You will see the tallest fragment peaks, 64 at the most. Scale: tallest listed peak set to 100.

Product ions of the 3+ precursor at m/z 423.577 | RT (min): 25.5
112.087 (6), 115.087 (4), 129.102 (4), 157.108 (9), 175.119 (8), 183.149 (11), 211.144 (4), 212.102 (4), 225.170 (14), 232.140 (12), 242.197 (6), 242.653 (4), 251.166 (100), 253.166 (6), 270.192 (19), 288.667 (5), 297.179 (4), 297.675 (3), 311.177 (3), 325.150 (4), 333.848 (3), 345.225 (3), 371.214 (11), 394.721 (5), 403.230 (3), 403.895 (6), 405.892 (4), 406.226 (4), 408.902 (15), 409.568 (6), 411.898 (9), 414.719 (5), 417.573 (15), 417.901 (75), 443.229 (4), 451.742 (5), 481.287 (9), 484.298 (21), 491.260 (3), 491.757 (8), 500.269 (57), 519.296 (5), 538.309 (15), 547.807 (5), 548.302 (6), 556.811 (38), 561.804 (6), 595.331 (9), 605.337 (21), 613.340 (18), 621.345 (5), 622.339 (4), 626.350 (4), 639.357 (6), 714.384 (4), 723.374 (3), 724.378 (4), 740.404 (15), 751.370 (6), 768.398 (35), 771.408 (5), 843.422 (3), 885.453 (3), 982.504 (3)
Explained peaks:
175.119 y1 +R
232.140 y2 +G
251.166 y4²⁺ +LR
394.721 y7²⁺ +GTE
451.742 y8²⁺ +N
500.269 y9²⁺ +P
333.848 y9³⁺
556.811 y10²⁺ +L
270.192 b2 +RL
481.287 b4 +PN
538.309 b5 +G
639.357 b6 +T
768.398 b7 +E
519.296 b9²⁺ +LR
547.807 b10²⁺ +G
157.108 y1-H2O
371.214 y3-NH3
484.298 y4-NH3
242.653 y4-NH3²⁺
613.340 y5-NH3
714.384 y6-NH3
771.408 y7-NH3
885.453 y8-NH3
443.229 y8-NH3²⁺
982.504 y9-NH3
491.260 y9-H2O²⁺
491.757 y9-NH3²⁺
548.302 y10-NH3²⁺
253.166 b2-NH3
621.345 b6-H2O
311.177 b6-H2O²⁺
751.370 b7-NH3
242.197 a2
740.404 a7
417.573 prec-H2O³⁺
417.901 prec-NH3³⁺
183.149 int. LP-CO
211.144 int. LP
212.102 int. PN
112.087 immonium R-NH3
Peptide: RLPNGTELRGR
Reliability: confident, 99%
Close rivals: none
Elemental formula: C52H93N21O16 | Calculated mass: 1267.7109 Da | Protein's organism: Homo sapiens | Stretches of unproven order: L8-R9

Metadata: Sample origin: Homo sapiens. The proteins had been digested by trypsin. How were the ions fragmented? By HCD.